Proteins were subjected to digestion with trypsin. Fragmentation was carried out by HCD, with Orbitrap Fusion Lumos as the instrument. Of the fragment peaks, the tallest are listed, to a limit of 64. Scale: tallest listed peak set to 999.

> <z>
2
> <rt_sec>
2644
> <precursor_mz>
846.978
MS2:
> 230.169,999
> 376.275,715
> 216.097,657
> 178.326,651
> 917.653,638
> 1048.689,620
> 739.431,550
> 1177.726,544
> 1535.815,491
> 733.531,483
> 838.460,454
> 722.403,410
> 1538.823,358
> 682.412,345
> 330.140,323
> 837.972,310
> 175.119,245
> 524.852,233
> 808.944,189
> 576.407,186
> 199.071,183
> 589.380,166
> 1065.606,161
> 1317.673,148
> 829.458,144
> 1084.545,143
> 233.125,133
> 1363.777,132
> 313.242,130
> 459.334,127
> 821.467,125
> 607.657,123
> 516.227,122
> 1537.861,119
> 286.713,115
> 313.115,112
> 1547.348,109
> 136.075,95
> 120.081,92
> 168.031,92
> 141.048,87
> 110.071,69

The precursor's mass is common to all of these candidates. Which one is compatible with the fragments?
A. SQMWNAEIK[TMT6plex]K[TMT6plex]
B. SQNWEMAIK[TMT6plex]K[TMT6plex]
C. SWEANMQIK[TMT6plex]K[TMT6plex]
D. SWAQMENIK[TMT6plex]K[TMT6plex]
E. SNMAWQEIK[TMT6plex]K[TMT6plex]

B, sequence SQNWEMAIK[TMT6plex]K[TMT6plex].

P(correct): 99%
Fragment matches:
m/z 199.07: b2-NH3
m/z 216.10: b2
m/z 230.17: cleaved tag
m/z 313.12: b3-NH3
m/z 330.14: b3
m/z 376.28: y1
m/z 516.23: b4
m/z 524.85: y5++
m/z 589.38: y6++
m/z 682.41: y7++
m/z 733.53: y2
m/z 739.43: y8++
m/z 837.97: precursor-H2O++
m/z 838.46: precursor-NH3++
m/z 917.65: y4
m/z 1048.69: y5
m/z 1177.73: y6
m/z 1317.67: b9